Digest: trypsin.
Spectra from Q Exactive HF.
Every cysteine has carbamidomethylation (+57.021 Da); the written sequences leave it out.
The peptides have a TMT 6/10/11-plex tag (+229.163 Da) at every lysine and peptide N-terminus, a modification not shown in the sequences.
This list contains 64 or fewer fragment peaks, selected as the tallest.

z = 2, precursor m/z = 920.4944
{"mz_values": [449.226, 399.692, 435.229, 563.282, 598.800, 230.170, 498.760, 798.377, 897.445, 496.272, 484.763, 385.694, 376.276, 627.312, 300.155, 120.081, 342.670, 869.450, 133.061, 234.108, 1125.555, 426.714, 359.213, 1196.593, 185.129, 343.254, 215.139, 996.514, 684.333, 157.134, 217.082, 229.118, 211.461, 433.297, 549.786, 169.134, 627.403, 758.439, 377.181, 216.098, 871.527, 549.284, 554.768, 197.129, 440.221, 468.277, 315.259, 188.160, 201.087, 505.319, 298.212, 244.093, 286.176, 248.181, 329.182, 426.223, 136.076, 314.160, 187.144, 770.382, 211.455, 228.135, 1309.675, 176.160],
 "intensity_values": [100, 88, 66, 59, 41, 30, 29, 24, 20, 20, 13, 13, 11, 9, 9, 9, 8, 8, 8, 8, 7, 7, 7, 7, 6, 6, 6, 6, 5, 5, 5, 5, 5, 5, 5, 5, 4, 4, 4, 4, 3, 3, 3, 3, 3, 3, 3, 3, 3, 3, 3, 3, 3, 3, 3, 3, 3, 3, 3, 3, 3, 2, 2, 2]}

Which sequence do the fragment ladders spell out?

Precursor: m/z 920.4944; charge: 2+; neutral mass: 1838.974 Da.

b series, read from the N-terminus, starting from a proton (1.007):
b1 359.213: +358.206 = E with the terminal +229.16
b2 496.272: +137.059 = H
b3 627.312: +131.040 = M
b4 684.333: +57.021 = G
b5 798.377: +114.044 = N
b6 897.445: +99.068 = V
b7 996.514: +99.069 = V
b8 1125.555: +129.041 = E
b9 1196.593: +71.038 = A
b10 1309.675: +113.082 = L/I
The last b ion falls 512.30 short of MH+ minus water, which corresponds to unidentified residues

Result: EHMGNVVEAL<512.30>, incomplete where a mass is shown. Read L as L or I.

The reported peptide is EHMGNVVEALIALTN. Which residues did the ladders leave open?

IALTN weighs 512.296, for the gap of 512.30.
The peptide's calculated mass is 1838.976 Da.

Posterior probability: 99%
Interpreted peaks:
y1+ 133.061
y2+ 234.108
b1+ 359.213
b2+ 496.272
b3+ 627.312
b4+ 684.333
b5+ 798.377
b6+ 897.445
b7+ 996.514
b7++ 498.760
b8+ 1125.555
b8++ 563.282
b9+ 1196.593
b9++ 598.800
b10+ 1309.675
y2-H2O+ 216.098
y2-NH3+ 217.082
y3-H2O+ 329.182
b8-NH3++ 554.768
a2+ 468.277
a5+ 770.382
a6+ 869.450
int(ALT) 286.176
int(ALI) 298.212
int(VEA) 300.155
tag ion 230.170